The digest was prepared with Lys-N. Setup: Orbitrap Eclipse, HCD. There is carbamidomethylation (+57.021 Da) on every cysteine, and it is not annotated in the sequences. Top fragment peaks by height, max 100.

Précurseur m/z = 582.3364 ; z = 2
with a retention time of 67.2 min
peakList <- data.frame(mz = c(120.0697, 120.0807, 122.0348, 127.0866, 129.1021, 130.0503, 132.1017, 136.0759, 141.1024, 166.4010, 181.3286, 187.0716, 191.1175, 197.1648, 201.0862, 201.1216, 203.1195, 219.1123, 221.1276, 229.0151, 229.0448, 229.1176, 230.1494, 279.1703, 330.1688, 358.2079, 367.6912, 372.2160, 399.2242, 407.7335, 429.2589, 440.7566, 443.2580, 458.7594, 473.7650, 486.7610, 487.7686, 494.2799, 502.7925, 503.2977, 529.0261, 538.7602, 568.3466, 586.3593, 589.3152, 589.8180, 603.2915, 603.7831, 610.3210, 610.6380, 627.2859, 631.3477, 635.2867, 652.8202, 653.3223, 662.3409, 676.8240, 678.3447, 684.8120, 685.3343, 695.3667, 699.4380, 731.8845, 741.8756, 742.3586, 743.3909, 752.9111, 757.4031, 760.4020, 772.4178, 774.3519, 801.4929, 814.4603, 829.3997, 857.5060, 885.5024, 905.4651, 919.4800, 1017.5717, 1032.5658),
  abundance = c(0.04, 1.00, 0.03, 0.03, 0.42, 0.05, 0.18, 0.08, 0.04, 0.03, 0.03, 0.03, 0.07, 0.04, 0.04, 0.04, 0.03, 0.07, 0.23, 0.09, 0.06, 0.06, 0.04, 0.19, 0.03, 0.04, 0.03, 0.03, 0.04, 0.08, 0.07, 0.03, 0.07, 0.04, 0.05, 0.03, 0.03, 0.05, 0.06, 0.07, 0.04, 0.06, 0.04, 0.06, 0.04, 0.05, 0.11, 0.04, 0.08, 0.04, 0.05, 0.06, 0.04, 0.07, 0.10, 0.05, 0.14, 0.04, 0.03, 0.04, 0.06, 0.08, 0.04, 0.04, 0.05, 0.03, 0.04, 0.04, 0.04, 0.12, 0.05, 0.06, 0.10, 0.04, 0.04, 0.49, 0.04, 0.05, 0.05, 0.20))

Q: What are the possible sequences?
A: KKISELDAFL - 99%

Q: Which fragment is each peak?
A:
ion	m/z
y1 +L	132.1017
y2 +F	279.1703
b5	586.3593
b6 +L	699.4380
b7 +D	814.4603
b7 2+	407.7335
b8 +A	885.5024
b8 2+	443.2580
b9 +F	1032.5658
y9-H2O	1017.5717
b5-H2O	568.3466
b7-NH3 2+	399.2242
a8	857.5060
Imm-F	120.0807